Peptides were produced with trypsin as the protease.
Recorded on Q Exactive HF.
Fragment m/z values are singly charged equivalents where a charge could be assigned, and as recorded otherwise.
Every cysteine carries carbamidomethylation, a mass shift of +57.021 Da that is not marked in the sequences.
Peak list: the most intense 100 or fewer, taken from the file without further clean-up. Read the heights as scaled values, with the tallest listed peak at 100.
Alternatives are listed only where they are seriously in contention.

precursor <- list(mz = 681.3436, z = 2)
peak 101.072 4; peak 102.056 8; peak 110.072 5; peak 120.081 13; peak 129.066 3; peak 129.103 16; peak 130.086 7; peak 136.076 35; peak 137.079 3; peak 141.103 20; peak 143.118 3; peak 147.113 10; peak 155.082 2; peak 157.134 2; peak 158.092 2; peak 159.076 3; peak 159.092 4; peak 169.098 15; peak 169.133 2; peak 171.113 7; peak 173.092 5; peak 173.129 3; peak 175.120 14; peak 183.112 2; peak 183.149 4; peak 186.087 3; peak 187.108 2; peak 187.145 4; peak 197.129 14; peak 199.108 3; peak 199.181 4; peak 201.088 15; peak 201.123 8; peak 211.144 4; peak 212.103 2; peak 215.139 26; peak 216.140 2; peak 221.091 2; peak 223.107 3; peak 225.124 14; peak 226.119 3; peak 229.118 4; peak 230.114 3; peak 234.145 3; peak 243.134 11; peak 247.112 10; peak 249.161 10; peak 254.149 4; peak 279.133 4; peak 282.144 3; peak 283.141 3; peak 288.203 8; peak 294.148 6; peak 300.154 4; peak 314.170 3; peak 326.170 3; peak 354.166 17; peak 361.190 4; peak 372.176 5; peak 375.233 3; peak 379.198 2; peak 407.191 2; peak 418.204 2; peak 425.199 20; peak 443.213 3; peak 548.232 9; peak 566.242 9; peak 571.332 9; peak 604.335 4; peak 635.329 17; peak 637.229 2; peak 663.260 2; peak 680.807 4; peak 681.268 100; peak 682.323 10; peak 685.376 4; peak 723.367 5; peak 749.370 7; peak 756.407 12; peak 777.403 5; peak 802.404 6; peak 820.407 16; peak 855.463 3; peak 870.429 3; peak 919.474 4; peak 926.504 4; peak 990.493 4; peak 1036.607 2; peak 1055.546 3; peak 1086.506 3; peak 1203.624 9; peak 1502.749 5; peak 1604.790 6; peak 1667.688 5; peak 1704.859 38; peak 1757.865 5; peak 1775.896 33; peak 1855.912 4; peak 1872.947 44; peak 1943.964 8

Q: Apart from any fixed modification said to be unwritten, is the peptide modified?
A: Yes, report oxidation on M11.

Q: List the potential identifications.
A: ELEAVANPIMM[Oxidation]K
Confidence: firm

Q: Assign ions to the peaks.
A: 147.113 [y1], 294.148 [y2], 635.329 [y5], 749.370 [y6], 820.407 [y7], 919.474 [y8], 243.134 [b2], 372.176 [b3], 443.213 [b4], 129.103 [y1-H2O], 130.086 [y1-NH3], 361.190 [y3-CH4SO], 756.407 [y7-CH4SO], 225.124 [b2-H2O], 354.166 [b3-H2O], 425.199 [b4-H2O], 102.056 [a1], 215.139 [a2], 282.144 [internal EAV-H2O], 283.141 [internal ANP], 300.154 [internal EAV], 314.170 [internal LEA], 216.140 [a2 isotope]